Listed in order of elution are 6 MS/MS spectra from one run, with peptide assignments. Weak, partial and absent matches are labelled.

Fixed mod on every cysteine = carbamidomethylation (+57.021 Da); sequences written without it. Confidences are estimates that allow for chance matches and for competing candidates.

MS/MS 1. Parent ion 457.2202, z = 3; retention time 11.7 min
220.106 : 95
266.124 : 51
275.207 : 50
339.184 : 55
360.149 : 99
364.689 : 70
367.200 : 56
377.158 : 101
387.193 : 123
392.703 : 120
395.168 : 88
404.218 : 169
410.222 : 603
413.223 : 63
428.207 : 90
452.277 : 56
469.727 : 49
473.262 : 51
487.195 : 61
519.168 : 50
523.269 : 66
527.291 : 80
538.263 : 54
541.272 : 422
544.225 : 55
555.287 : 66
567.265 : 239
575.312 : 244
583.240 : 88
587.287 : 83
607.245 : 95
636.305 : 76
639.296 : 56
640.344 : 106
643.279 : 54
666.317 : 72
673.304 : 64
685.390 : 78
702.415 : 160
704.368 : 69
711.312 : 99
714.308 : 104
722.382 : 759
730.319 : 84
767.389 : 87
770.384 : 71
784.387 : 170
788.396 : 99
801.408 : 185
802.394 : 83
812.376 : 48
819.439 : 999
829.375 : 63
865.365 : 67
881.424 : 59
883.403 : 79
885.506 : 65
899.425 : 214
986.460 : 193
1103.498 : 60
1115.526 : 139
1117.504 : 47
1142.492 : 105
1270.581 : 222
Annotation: 404.218: y3+ +QEK, 541.272: y4+ +H, 640.344: y5+ +V, 784.387: y7+ +GS, 392.703: y7++, 899.425: y8+ +D, 986.460: y9+ +S, 567.265: y10++ +F, 1270.581: y11+ +H, 643.279: b6+, 730.319: b7+ +S, 829.375: b8+ +V, 387.193: y3-NH3+, 523.269: y4-H2O+, 881.424: y8-H2O+, 1115.526: y10-H2O+, 377.158: internal-HQE-H2O, 395.168: internal-HQE, 487.195: internal-HFSD
Assignment: VHFSDGSVHQEK (secure, 99%)
PTMs: none; Calculated mass: 1368.6422 Da; Protein's organism: Flavobacterium johnsoniae; Residues the ladder does not order: Q10-K12

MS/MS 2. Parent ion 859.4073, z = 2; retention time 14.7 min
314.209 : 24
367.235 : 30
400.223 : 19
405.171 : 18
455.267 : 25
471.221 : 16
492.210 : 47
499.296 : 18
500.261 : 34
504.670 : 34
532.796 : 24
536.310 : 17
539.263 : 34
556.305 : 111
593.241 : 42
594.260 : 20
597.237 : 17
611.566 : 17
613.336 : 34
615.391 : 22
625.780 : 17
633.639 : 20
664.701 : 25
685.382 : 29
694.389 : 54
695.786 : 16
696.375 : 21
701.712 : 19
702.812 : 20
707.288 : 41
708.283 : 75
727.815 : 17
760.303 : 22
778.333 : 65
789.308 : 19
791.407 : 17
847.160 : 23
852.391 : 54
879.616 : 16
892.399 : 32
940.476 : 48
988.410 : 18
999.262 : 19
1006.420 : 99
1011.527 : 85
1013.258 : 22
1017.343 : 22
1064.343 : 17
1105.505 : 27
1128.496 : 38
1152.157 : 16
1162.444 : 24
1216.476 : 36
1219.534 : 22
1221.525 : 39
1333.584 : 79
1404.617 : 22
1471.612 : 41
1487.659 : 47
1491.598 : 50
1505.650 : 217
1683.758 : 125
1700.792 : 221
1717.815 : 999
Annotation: 405.171: y3+ +DDR, 492.210: y4+ +S, 593.241: y5+ +T, 707.288: y6+ +N, 778.333: y7+ +A, 1006.420: y9+ +NN, 1105.505: y10+ +V, 1219.534: y12+ +GG, 1333.584: y13+ +N, 1404.617: y14+ +A, 702.812: y14++, 1505.650: y15+ +T, 314.209: b3+ +IVT, 499.296: b5+ +AN, 556.305: b6+ +G, 613.336: b7+ +G, 940.476: b10+ +VNN, 1011.527: b11+ +A, 988.410: y9-H2O+, 1487.659: y15-H2O+, 367.235: b4-H2O+, 694.389: b8-H2O+, 1717.815: precursor+
Assignment: IVTANGGVNNANTSDDR (secure, 99%)
PTMs: none; Calculated mass: 1716.8027 Da; Residues the ladder does not order: I1-V2, D15-R17

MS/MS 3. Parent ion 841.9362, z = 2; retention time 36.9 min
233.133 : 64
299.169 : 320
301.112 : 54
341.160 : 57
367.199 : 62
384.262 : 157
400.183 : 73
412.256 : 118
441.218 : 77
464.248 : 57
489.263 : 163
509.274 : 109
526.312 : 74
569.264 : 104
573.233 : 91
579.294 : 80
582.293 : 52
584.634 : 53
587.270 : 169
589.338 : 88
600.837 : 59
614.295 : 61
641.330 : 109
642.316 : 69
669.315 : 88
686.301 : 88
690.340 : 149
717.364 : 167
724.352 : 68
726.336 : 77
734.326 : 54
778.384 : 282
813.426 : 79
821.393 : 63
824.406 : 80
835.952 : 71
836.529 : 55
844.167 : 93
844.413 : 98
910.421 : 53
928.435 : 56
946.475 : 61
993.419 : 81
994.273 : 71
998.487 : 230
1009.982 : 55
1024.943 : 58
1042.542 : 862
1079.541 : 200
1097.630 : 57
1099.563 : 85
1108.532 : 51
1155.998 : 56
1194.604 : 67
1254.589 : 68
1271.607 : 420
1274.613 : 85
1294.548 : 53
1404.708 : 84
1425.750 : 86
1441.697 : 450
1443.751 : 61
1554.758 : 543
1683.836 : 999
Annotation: 489.263: y4+, 813.426: y15++, 724.352: b8+, 1194.604: b12+, 821.393: b9-H2O+
Assignment: GAVGINDPDIEINVEK (uncertain, 60%); else other (uncertain, 40%)

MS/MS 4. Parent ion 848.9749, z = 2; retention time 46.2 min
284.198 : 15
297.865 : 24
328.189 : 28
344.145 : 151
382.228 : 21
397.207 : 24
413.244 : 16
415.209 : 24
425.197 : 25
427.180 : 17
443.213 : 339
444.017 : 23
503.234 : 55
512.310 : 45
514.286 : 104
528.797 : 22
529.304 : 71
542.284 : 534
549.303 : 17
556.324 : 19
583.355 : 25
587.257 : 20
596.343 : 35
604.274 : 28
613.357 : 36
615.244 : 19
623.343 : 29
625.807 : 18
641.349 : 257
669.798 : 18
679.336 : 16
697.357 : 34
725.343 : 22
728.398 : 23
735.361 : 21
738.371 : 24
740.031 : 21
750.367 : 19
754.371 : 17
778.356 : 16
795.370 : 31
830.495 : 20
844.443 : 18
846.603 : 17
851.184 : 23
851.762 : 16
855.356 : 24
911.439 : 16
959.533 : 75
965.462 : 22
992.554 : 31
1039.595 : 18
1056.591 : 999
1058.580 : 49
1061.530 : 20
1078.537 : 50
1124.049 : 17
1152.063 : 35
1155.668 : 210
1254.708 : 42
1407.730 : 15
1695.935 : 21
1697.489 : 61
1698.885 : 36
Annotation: 830.495: y7+, 959.533: y8+ +E, 1056.591: y9+ +P, 528.797: y9++, 1155.668: y10+ +V, 1254.708: y11+ +V, 328.189: b3+ +VVE, 443.213: b4+ +D, 542.284: b5+ +V, 641.349: b6+ +V, 425.197: b4-H2O+, 623.343: b6-H2O+, 514.286: a5+, 613.357: a6+, 344.145: internal-VED
Assignment: VVEDVVPEELNITLK (probable, 90%)
PTMs: none; Calculated mass: 1695.9295 Da; Protein's organism: Flavobacterium johnsoniae; Residues the ladder does not order: V1-E3, E9-K15

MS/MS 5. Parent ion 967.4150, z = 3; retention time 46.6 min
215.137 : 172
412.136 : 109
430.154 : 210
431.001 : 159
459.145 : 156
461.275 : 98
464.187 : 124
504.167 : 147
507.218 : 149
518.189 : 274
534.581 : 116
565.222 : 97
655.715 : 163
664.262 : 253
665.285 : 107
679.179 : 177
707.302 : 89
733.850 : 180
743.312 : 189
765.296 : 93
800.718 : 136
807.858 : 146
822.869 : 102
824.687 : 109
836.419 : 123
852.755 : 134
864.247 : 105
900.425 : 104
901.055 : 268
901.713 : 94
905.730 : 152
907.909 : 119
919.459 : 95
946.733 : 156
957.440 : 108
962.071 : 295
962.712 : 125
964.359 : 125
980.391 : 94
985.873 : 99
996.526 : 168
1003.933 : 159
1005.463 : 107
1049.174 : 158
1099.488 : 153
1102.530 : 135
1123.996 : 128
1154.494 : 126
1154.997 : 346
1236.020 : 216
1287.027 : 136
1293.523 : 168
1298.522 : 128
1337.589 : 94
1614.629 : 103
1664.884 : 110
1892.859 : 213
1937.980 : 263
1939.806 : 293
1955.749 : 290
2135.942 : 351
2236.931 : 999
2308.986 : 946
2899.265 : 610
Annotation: 733.850: y11++, 1003.933: y15++, 2135.942: y16+ +E, 2236.931: y17+ +T, 1154.494: y18++ +A, 1236.020: y19++ +Y, 1293.523: y20++ +D, 430.154: b4+, 664.262: b6+ +YA, 765.296: b7+ +T, 412.136: b4-H2O+
Assignment: AENDYATEDFMM(ox)WYVAEQREEEK (uncertain, 55%); else AENDYATEDFM(ox)MWYVAEQREEEK (outside chance, 35%)
Positional isomers that this scan does not fully resolve.
Protein's organism: Flavobacterium johnsoniae

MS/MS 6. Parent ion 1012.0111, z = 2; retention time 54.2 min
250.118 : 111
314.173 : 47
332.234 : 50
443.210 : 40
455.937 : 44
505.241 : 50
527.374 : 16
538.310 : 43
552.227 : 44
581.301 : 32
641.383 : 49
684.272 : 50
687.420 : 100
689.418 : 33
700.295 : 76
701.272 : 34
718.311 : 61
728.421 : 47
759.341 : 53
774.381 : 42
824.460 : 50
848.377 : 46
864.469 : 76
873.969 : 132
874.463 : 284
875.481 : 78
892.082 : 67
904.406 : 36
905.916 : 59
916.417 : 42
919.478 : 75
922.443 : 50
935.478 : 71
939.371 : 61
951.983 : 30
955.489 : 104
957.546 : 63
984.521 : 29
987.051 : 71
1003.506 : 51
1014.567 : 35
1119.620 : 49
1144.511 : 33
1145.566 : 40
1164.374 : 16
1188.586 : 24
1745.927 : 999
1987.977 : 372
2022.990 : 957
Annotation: 1119.620: y10+, 1745.927: y16+, 718.311: b7+, 904.406: b8+ +W, 864.469: y16-H2O++, 700.295: b7-H2O+, 250.118: a2+, 1003.506: precursor-NH3++, 314.173: internal-LEA
Assignment: NYPGTNAWFITANLEALK (uncertain, 60%); else other (uncertain, 40%)

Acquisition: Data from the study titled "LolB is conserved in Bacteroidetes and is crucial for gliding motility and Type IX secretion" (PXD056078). This sample is of Flavobacterium johnsoniae origin. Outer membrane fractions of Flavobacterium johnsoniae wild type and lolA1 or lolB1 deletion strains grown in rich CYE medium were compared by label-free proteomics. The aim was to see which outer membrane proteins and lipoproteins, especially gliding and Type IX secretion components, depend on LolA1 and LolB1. Protease used: trypsin. Instrument: timsTOF Pro.